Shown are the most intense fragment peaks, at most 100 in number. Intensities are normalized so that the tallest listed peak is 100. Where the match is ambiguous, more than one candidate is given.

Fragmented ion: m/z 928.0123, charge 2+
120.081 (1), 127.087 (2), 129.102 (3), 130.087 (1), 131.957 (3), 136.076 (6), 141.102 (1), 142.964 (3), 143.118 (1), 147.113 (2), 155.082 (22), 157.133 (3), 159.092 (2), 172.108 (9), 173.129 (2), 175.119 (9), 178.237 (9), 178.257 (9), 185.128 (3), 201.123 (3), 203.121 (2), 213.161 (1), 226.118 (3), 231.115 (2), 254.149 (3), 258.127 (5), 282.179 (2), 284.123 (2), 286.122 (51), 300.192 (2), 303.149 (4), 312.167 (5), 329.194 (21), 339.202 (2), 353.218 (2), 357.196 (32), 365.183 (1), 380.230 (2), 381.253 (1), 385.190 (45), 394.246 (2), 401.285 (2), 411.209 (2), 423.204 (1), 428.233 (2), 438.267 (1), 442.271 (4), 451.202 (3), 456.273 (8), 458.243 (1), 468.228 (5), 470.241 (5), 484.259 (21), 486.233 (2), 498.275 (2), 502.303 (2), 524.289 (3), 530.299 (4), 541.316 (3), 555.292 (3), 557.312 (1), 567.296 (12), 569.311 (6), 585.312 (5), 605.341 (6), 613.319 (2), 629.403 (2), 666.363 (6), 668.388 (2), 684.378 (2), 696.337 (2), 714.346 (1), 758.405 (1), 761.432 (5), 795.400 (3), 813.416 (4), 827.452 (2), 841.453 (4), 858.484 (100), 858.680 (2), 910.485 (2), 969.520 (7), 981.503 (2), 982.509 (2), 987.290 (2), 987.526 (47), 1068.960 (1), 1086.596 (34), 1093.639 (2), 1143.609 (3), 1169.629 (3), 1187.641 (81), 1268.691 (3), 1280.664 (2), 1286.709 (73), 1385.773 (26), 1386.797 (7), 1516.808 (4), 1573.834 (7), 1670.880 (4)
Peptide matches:
  LAPGMVVTVEPGVYLPGR: 99%
PTMs: none
Calculated monoisotopic mass: 1854.0073 Da
Precursor error: +1.5 ppm
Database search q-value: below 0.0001
Interpreted peaks:
175.119  y1
329.194  y3
442.271  y4
605.341  y5
761.432  y7
858.484  y8
987.526  y9
1086.596  y10
1187.641  y11
1286.709  y12
1385.773  y13
1516.808  y14
1573.834  y15
1670.880  y16
185.128  b2
282.179  b3
339.202  b4
470.241  b5
569.311  b6
668.388  b7
312.167  y3-NH3
841.453  y8-NH3
969.520  y9-H2O
1169.629  y11-H2O
585.312  y11-H2O^2+
1268.691  y12-H2O
684.378  y13-H2O^2+
827.452  y16-NH3^2+
157.133  a2
541.316  a6
127.087  PG-CO internal
155.082  PG internal
173.129  VT-CO internal
201.123  VT internal
203.121  MV-CO internal
226.118  APG internal
231.115  MV internal
254.149  PGV internal
284.123  EPG internal
286.122  PGM internal
300.192  VVT internal
385.190  PGMV internal
484.259  PGMVV internal
530.299  PGVYL internal
136.076  imm(Y)

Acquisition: The sample was obtained from Moorella thermoacetica ATCC 39073. Experimental condition: strain: ATCC 39073. The peptides come from proteins digested with trypsin. Tandem mass spectra were obtained on Orbitrap Fusion Lumos by means of HCD fragmentation.